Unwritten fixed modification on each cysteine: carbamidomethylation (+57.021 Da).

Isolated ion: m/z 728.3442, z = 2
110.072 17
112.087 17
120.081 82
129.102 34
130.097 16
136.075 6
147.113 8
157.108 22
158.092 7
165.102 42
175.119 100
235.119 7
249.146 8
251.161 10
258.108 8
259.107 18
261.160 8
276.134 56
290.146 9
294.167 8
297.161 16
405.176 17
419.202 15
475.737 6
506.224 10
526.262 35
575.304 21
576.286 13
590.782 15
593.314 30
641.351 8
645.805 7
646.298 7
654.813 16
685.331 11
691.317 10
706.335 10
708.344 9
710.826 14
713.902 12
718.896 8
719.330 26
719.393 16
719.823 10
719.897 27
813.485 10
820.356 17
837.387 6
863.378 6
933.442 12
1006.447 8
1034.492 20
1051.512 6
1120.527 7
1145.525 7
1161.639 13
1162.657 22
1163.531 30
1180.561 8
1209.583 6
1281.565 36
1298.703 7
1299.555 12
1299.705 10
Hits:
#1 FQETLEDFRDR (very high, 99%)
Molecular formula: C63H94N18O22
Calculated mass: 1454.6790 Da
Matched intensity: 61%
Cleavages seen: 9 of 10
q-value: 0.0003
Neutral mass: 1454.674 Da
Residues whose order the peaks leave open: F8-R9
Fragment annotation:
110.072 17 n/a
112.087 17 Imm-R-NH3
120.081 82 Imm-F
129.102 34 n/a
130.097 16 n/a
136.075 6 n/a
147.113 8 n/a
157.108 22 y_1-H2O
158.092 7 y_1-NH3
165.102 42 n/a
175.119 100 y_1
235.119 7 n/a
249.146 8 n/a
251.161 10 n/a
258.108 8 QE internal
259.107 18 b_2-NH3
261.160 8 n/a
276.134 56 b_2
290.146 9 y_2
294.167 8 n/a
297.161 16 n/a
405.176 17 b_3
419.202 15 y_6++
475.737 6 y_7++
506.224 10 b_4
526.262 35 y_8++
575.304 21 y_4-H2O
576.286 13 y_4-NH3
590.782 15 y_9++
593.314 30 y_4
641.351 8 n/a
645.805 7 y_10-H2O++
646.298 7 y_10-NH3++
654.813 16 y_10++
685.331 11 n/a
691.317 10 y_5-NH3
706.335 10 n/a
708.344 9 y_5
710.826 14 n/a
713.902 12 n/a
718.896 8 n/a
719.330 26 n/a
719.393 16 n/a
719.823 10 n/a
719.897 27 n/a
813.485 10 n/a
820.356 17 y_6-NH3
837.387 6 y_6
863.378 6 b_7
933.442 12 y_7-NH3
1006.447 8 n/a
1034.492 20 y_8-NH3
1051.512 6 y_8
1120.527 7 n/a
1145.525 7 n/a
1161.639 13 n/a
1162.657 22 n/a
1163.531 30 y_9-NH3
1180.561 8 y_9
1209.583 6 n/a
1281.565 36 b_10
1298.703 7 n/a
1299.555 12 n/a
1299.705 10 n/a

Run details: Proteins were proteolysed with trypsin. Analysis was carried out on Q Exactive HF-X.